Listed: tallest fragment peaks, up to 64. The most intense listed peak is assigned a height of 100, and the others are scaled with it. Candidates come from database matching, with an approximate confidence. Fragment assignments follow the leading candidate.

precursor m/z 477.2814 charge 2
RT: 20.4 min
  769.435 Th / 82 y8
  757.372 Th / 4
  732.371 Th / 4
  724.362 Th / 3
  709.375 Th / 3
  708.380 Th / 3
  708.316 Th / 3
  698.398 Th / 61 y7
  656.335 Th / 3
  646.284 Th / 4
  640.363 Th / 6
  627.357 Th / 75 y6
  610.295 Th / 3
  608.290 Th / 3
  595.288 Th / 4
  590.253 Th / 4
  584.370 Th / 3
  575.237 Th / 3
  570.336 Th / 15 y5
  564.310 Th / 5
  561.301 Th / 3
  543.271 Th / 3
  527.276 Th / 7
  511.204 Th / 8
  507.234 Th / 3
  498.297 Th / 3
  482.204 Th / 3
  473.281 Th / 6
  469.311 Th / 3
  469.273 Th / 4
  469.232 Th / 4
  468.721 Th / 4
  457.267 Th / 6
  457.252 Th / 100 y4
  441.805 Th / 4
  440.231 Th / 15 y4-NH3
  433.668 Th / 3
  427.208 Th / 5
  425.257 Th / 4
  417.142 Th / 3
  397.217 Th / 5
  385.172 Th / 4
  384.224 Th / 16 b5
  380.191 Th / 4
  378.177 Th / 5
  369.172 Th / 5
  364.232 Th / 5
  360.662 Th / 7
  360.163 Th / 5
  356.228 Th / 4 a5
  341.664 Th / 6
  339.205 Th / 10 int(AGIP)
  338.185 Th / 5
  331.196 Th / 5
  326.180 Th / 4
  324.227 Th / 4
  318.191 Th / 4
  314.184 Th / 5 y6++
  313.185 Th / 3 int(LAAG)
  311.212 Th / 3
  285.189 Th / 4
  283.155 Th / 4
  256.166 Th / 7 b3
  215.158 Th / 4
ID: ALAAGIPANR (prob. 99%)
Mods: none; Elemental formula: C41H72N14O12; Explained intensity: 65%; Cleavages seen: 5 of 9; Protein match: Diaminopimelate decarboxylase (lysA, Q57AS1); Protein positions: 89-98; Taxon: Brucella abortus; Order not shown by the fragments: A1-L2, P7-R10

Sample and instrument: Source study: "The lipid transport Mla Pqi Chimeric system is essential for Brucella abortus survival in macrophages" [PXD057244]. The specimen is from Brucella abortus. Conditions of this sample: material: cell lysate; extract: Strep-tag affinity pull-down of MpcA (MagStrep XT beads). Cleavage enzyme: trypsin. Acquired on timsTOF Pro.